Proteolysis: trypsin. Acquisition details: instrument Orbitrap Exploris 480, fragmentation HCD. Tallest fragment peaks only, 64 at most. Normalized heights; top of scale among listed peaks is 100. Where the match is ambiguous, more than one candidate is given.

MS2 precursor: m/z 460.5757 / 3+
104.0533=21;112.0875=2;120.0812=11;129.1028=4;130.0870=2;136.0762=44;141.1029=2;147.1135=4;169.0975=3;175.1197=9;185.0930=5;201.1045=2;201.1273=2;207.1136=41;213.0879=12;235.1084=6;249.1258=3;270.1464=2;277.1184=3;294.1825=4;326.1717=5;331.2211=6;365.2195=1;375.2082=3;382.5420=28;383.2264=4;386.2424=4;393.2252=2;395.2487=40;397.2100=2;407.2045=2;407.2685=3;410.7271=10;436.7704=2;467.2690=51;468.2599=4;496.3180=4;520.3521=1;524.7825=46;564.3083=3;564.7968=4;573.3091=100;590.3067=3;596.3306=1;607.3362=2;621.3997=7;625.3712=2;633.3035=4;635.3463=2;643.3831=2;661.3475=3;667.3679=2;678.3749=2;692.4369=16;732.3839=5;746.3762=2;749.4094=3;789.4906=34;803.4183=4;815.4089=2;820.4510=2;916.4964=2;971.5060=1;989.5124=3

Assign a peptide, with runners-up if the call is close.
1) AYPDLAAAFERR (confidence 99%)

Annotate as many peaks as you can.
112.0875 immonium R-17, 120.0812 immonium F, 136.0762 immonium Y, 175.1197 y1, 185.0930 int(PD-28), 207.1136 a2, 213.0879 int(PD), 235.1084 b2, 249.1258 int(FE-28), 277.1184 int(FE), 326.1717 int(PDL), 331.2211 y2, 375.2082 y6(2+), 382.5420 y10(3+), 397.2100 int(PDLA), 410.7271 y7(2+), 467.2690 y8(2+), 524.7825 y9(2+), 564.3083 y10-18(2+), 564.7968 y10-17(2+), 573.3091 y10(2+), 590.3067 y4-17, 607.3362 y4, 661.3475 y5-17, 678.3749 y5, 732.3839 y6-17, 749.4094 y6, 803.4183 y7-17, 820.4510 y7, 916.4964 y8-17
Likely co-fragmented peptide: MPATILFK (2+, m/z 460.77): 147.1135 y1, 294.1825 y2, 407.2685 y3, 520.3521 y4, 621.3997 y5, 692.4369 y6, 789.4906 y7